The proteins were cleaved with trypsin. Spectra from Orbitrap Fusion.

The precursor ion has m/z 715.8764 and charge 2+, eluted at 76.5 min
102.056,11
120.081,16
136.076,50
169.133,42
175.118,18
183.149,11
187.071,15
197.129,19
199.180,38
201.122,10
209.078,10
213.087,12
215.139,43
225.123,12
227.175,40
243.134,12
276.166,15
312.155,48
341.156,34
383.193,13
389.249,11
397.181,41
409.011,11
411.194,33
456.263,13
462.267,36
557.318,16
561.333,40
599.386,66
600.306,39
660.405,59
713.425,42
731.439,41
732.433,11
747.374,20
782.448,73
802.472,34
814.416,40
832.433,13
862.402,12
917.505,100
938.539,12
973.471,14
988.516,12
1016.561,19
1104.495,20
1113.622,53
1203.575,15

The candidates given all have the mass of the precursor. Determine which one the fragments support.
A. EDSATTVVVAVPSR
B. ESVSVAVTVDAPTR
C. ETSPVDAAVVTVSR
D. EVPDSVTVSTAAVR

Candidate C, ETSPVDAAVVTVSR.

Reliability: secure
Ions assigned:
mz,ion
102.056,a1
175.118,y1
213.087,b2-H2O
312.155,internal PVD
383.193,internal PVDA
462.267,y4
557.318,y11++
561.333,y5
660.405,y6
713.425,y7-H2O
731.439,y7
802.472,y8
917.505,y9
1016.561,y10
1113.622,y11